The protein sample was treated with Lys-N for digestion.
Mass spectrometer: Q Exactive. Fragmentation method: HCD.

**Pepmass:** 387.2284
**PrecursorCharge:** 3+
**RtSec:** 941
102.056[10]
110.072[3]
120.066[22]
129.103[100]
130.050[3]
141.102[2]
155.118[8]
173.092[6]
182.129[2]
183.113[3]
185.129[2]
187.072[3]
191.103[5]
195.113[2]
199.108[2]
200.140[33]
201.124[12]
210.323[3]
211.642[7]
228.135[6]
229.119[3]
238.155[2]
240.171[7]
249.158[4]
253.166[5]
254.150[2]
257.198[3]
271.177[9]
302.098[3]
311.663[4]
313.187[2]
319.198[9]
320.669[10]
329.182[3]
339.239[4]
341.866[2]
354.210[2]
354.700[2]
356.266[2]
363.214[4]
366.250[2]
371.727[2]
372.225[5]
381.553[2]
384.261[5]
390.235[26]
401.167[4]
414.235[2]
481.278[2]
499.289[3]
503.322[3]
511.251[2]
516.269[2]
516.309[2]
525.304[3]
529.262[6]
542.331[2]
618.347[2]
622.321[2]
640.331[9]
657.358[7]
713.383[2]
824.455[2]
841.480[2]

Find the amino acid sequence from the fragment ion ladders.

The precursor, m/z 387.2284 with charge state 3+, has neutral mass 1158.663 Da.

For the y series, read from the C-terminus and start from water plus a proton (19.018):
y1 120.066: +101.048 = T
y2 191.103: +71.037 = A
y3 319.198: +128.095 = K
y4 390.235: +71.037 = A
y5 503.322: +113.087 = L/I
y6 618.347: +115.025 = D
Interval from the last y ion to the full peptide (MH+): 541.32 = an open gap

b series from the N-terminal end, starting value H+ (1.007):
b2 257.198: +256.191 = maybe K + K
b3 356.266: +99.068 = V
b 542.331: +186.065 = tentatively W, or A + D, or E + G, order unknown
b 657.358: +115.027 = D
b 841.480: +184.122 = tentatively A + L/I, order unknown
Difference between MH+ less water and the last b ion: 300.18 = an open gap

Partial sequence: <256.191>V<186.065>DLAKAT. L is written for L/I.

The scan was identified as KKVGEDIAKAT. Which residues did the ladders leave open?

256.191 Da is KK, whose residues add up to 256.190.
186.065 Da is GE, whose residues add up to 186.064.
Total: 1158.661 Da calculated, 1158.663 Da from the precursor.

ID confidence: very strong
Fragment annotation:
102.056 y1-H2O
120.066 y1
129.103 b2^2
173.092 y2-H2O
185.129 IA internal
187.072 GE internal
191.103 y2
200.140 AK internal
201.124 DI-CO internal
229.119 DI internal
240.171 b2-NH3
257.198 b2
271.177 AKA internal
302.098 GED internal
319.198 y3
320.669 b6-NH3^2
329.182 b6^2
339.239 b3-NH3
356.266 b3
372.225 y4-H2O
381.553 p-NH3^3
384.261 IAKA internal
390.235 y4
401.167 VGED internal
414.235 KVGE internal
503.322 y5
525.304 b5-NH3
542.331 b5
618.347 y6
640.331 b6-NH3
657.358 b6
824.455 b8-NH3
841.480 b8